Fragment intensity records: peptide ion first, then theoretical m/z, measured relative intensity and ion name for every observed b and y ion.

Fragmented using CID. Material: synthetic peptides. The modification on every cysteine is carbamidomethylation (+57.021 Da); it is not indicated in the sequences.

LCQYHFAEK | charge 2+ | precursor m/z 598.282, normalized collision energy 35
274.122	28	b2
276.155	6	y2
316.164	1	y5++
347.193	13	y3
397.695	1	y6++
402.181	11	b3
425.189	1	b6++
460.708	1	b7++
461.725	2	y7++
494.261	39	y4
525.229	3	b8++
541.740	100	y8++
565.244	9	b4
631.320	36	y5
702.303	21	b5
794.383	58	y6
849.371	18	b6
920.408	18	b7
922.442	97	y7
1049.451	33	b8
1082.472	5	y8

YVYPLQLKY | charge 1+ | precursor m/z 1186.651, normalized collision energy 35
423.260	2	y3
426.202	2	b3
523.255	3	b4
551.319	10	y4
636.339	5	b5
664.403	3	y5
761.456	100	y6
764.398	22	b6
877.482	51	b7
924.519	62	y7
1005.577	18	b8
1023.587	8	y8

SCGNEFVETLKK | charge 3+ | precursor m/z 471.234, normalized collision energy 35
147.113	1	y1
245.173	1	y4++
248.070	11	b2
275.208	1	y2
305.091	1	b3
309.695	1	y5++
359.229	2	y6++
388.292	1	y3
419.134	1	b4
432.763	3	y7++
489.340	4	y4
497.284	1	y8++
548.177	4	b5
554.306	4	y9++
582.817	100	y10++
618.382	8	y5
633.295	1	b11++
662.832	15	y11++
695.245	4	b6
717.451	4	y6
794.314	1	b7
864.519	1	y7
923.356	1	b8
993.562	1	y8
1024.404	1	b9
1107.604	1	y9
1137.488	1	b10

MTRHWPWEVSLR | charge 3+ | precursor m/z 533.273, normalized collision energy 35
175.119	4	y1
188.121	1	y3++
195.102	1	b3++
233.095	1	b2
263.631	2	b4++
288.203	3	y2
302.177	1	y5++
356.671	17	b5++
375.235	14	y3
389.197	5	b3
395.216	2	y6++
405.197	21	b6++
443.743	100	y7++
474.303	33	y4
498.237	16	b7++
526.255	30	b4
536.782	1	y8++
562.758	17	b8++
603.346	48	y5
605.312	5	y9++
612.293	9	b9++
655.809	2	b10++
683.362	4	y10++
712.335	64	b5
712.351	64	b11++
733.886	6	y11++
789.425	28	y6
809.388	1	b6
886.478	33	y7
995.467	1	b7
1072.557	1	y8
1124.509	1	b8

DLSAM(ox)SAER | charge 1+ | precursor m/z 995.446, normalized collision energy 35
375.199	2	y3
387.187	1	b4
462.231	2	y4
534.223	1	b5
609.266	2	y5
621.255	1	b6
680.303	2	y6
692.292	2	b7
767.335	3	y7
821.335	3	b8
880.419	100	y8